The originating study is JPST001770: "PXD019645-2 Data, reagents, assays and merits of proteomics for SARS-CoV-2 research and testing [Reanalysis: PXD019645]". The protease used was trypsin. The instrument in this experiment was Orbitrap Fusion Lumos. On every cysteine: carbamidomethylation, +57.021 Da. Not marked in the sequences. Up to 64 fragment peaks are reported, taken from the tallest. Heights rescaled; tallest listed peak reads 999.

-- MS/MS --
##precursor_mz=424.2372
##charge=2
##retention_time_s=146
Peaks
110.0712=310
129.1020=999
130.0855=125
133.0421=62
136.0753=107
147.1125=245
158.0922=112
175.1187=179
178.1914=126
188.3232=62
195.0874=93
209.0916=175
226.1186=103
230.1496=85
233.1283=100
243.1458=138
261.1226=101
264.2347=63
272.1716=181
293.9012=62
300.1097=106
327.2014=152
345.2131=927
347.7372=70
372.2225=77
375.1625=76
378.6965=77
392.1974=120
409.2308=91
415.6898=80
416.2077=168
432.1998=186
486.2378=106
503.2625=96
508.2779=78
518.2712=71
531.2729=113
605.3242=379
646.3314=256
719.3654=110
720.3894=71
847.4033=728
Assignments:
- y1-H2O, 129.10
- y1-NH3, 130.09
- Y immonium, 136.08
- y1, 147.11
- b2-NH3, 226.12
- y2-H2O, 230.15
- b2, 243.15
- y3-H2O, 327.20
- y3, 345.21
- b4-NH3, 486.24
- b4, 503.26
- y4, 508.28
- y5, 605.32
- y6, 719.37
Suggested sequence: KNPYPTK
P(correct): 99%
Also possible: none close
Chemical formula: C39H62N10O11
Calculated mass: 846.4600 Da
Precursor error: -0.1 ppm
Intensity explained: 48%
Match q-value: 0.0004
Observed mass: 846.460 Da